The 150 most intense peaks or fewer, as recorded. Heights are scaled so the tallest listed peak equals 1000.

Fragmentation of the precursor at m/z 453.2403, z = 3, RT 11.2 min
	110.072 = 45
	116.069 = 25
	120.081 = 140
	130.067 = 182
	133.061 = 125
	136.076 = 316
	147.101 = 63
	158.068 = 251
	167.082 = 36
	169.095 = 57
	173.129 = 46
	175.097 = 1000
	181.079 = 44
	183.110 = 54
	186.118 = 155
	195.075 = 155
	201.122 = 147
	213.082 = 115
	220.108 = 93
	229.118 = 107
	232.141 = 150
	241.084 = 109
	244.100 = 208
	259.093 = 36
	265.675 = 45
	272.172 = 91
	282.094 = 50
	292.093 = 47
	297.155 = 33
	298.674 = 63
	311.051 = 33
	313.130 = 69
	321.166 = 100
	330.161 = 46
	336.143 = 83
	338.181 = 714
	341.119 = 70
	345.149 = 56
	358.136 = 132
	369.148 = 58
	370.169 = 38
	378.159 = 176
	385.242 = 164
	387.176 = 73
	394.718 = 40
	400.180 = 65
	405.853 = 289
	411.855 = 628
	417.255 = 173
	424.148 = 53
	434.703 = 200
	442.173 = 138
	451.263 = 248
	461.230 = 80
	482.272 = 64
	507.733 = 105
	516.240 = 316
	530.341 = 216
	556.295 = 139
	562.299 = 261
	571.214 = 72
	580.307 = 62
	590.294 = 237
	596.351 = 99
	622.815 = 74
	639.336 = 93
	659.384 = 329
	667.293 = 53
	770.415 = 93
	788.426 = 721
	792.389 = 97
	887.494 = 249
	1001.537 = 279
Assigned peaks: 232.141 -> y2 | 417.255 -> y3 | 530.341 -> y4 | 265.675 -> y4²⁺ | 659.384 -> y5 | 788.426 -> y6 | 394.718 -> y6²⁺ | 887.494 -> y7 | 1001.537 -> y8 | 622.815 -> y10²⁺ | 229.118 -> b2 | 770.415 -> y6-H2O | 556.295 -> y9-H2O²⁺ | 201.122 -> a2 | 358.136 -> DQN internal
Matches:
- IDQNVEELK[Carbamidomethyl]GR (75%)
Observed mass: 1356.699 Da

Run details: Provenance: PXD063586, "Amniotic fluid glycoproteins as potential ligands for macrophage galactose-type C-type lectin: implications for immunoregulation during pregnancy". Organism(s): Homo sapiens. Recorded for this sample: material: amniotic fluid. The enzyme used for digestion was trypsin. Measured on Orbitrap Exploris 480.